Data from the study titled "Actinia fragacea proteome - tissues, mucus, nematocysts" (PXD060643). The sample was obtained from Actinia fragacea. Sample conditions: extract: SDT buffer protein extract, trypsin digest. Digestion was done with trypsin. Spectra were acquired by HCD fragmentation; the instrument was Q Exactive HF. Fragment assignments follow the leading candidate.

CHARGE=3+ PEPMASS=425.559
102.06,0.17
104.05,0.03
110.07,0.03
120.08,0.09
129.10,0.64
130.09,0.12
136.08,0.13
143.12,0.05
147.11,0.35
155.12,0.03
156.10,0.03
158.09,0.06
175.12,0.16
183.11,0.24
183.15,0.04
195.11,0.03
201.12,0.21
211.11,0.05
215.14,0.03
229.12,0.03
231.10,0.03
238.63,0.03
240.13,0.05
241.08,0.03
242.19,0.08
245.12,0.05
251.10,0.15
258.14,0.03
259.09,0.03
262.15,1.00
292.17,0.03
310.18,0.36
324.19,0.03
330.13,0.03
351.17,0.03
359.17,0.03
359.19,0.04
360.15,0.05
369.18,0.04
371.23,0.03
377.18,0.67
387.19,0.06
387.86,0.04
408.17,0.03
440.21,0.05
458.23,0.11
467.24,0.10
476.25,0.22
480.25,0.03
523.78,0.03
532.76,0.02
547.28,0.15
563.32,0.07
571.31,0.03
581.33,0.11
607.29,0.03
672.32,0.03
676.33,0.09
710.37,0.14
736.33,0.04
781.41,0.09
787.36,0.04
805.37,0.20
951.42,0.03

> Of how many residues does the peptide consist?
A total of 11 residues.

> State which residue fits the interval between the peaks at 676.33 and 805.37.
The two peaks differ by 129.04; this matches glutamate (E), residue mass 129.04.

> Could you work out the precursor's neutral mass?
1273.655 Da. Working: subtract the proton mass 1.00728 from the m/z, then multiply by 3.

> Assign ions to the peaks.
a1 102.06, y1-NH3 158.09, y1 175.12, a2 201.12, b2-H2O 211.11, b2 229.12, int(EE-CO) 231.10, y4 2+ 238.63, int(KE-H2O) 240.13, int(EE-H2O) 241.08, int(IK) 242.19, y2-NH3 245.12, int(KE) 258.14, int(EE) 259.09, y2 262.15, b3-H2O 324.19, int(EEA) 330.13, y3-H2O 359.17, y3-NH3 360.15, int(KEE-H2O) 369.18, int(IKE) 371.23, y3 377.18, int(KEE) 387.19, y8-H2O 2+ 458.23, y8 2+ 467.24, y4 476.25, y9 2+ 523.78, y5 547.28, b5-H2O 581.33, y6 676.33, b6-H2O 710.37, b7-H2O 781.41, y7-H2O 787.36, y7 805.37

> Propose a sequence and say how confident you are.
EVIKEEAVDSR
Confidence: 99%
Other candidates: none in contention

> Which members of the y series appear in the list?
y1, y2, y3, y4, y5, y6, y7, y8 and y9.